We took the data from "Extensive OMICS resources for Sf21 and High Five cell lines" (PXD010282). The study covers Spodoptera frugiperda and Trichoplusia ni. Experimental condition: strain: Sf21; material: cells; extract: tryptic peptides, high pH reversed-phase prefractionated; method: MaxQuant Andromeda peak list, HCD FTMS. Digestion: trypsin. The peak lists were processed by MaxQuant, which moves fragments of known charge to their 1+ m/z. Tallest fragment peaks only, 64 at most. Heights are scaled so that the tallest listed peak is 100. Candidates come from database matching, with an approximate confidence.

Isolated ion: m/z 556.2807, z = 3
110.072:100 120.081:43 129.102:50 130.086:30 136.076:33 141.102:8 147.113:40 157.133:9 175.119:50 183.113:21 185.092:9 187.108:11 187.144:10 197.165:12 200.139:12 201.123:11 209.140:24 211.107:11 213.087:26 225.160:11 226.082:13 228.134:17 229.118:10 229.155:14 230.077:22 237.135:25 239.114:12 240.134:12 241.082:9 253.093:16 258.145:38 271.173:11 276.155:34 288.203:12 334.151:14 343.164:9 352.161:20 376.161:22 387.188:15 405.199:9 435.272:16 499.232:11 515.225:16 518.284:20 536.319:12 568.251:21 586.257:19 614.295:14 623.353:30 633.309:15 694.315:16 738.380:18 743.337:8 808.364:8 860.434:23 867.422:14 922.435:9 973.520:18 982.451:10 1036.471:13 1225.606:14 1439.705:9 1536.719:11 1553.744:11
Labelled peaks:
110.072,immonium H
129.102,y1-H2O
130.086,y1-NH3
147.113,y1
200.139,a2
211.107,b2-NH3
228.134,b2
258.145,y2-H2O
276.155,y2
343.164,b3
352.161,internal VDH
387.188,y3-H2O
405.199,y3
518.284,y4
633.309,y5
694.315,b6
860.434,y7
973.520,y8
1225.606,y10
1439.705,y12
1536.719,y13-NH3
1553.744,y13
ID: INDVDHLNIDLEEK
Conf.: 99%
Mods: none | Chemical formula: C71H115N19O27 | Share of listed intensity explained: 43% | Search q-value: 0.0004 | Observed mass: 1665.820 Da | Residues whose order the peaks leave open: D5-H6, N8-I9